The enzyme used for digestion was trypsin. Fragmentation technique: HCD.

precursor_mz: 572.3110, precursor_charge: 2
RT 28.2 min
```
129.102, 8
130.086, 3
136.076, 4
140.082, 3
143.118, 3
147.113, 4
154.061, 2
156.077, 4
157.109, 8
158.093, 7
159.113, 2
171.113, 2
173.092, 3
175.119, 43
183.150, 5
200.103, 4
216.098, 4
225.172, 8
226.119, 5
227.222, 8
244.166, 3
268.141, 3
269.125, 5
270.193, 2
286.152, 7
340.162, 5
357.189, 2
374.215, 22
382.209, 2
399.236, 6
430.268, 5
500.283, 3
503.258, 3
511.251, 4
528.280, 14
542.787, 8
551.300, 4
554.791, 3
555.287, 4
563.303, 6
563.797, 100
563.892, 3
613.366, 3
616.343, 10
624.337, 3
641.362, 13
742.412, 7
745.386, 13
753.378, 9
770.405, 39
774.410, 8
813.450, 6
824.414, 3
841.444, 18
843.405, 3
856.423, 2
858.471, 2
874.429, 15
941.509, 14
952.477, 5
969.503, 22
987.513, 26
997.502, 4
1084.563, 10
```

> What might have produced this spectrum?
1. RLEELEAQR | high, 99%

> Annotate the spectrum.
175.12 (y1+); 374.22 (y3+); 503.26 (y4+); 616.34 (y5+); 745.39 (y6+); 874.43 (y7+); 987.51 (y8+); 270.19 (b2+); 399.24 (b3+); 528.28 (b4+); 641.36 (b5+); 770.41 (b6+); 841.44 (b7+); 969.50 (b8+); 157.11 (y1-H2O+); 158.09 (y1-NH3+); 286.15 (y2-NH3+); 357.19 (y3-NH3+); 856.42 (y7-H2O+); 382.21 (b3-NH3+); 511.25 (b4-NH3+); 624.34 (b5-NH3+); 753.38 (b6-NH3+); 824.41 (b7-NH3+); 952.48 (b8-NH3+); 500.28 (a4+); 613.37 (a5+); 742.41 (a6+); 813.45 (a7+); 941.51 (a8+); 563.30 (precursor-H2O++); 563.80 (precursor-NH3++); 200.10 (internal-AQ)

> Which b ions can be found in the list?
b2, b3, b4, b5, b6, b7 and b8.

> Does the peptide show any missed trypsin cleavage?
After R1; 1 in total.